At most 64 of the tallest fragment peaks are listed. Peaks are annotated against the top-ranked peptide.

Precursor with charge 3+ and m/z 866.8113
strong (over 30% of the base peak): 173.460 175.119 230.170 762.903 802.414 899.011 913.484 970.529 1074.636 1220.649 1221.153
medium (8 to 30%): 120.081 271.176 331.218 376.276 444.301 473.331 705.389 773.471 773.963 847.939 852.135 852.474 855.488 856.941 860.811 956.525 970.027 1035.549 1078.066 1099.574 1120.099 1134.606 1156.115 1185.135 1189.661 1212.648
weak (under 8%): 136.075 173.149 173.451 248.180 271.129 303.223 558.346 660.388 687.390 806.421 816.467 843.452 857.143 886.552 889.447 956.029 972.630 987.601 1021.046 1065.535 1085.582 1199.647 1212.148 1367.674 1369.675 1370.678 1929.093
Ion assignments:
Imm-Y: 136.075
y1: 175.119
whole tag: 230.170
y2-NH3: 271.176
a1: 303.223
b1: 331.218
b2: 444.301
b3: 558.346
y5: 660.388
b4: 687.390
b8^2: 705.389
b9^2: 762.903
y6: 773.471
y11^2: 773.963
b5: 802.414
b10^2: 806.421
b11-H2O^2: 847.939
y12^2: 855.488
b11^2: 856.941
parent-H2O^3: 860.811
y7: 886.552
b6: 889.447
y13^2: 899.011
b12^2: 913.484
y14^2: 956.525
b13^2: 970.027
b13^2+i: 970.529
y8: 987.601
y15^2: 1021.046
b14^2: 1035.549
y9: 1074.636
y16^2: 1078.066
b15^2: 1099.574
y17^2: 1134.606
b16^2: 1156.115
y10: 1189.661
b17^2: 1212.648
Match: (tmt)-TLNEDSYK(tmt)DSTLIMQLLR
Confidence: confident, 99%
Modified residues: a TMT 6/10/11-plex tag on the N-terminus and a TMT 6/10/11-plex tag on K8
Chemical formula: C108[13C]8H194N26[15N]2O36S
Matched intensity: 64%
Backbone bonds with an ion: 17 of 17
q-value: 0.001
Peptide ends: one end was not made by the enzyme
Stretches of unproven order: none

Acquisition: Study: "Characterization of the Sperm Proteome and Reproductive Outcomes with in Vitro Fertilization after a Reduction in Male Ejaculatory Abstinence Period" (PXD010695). Sample from Homo sapiens. Conditions of this sample: material: sperm from semen; clinical group: normal. Digestion: trypsin. How were the spectra acquired? On Orbitrap Fusion, using HCD.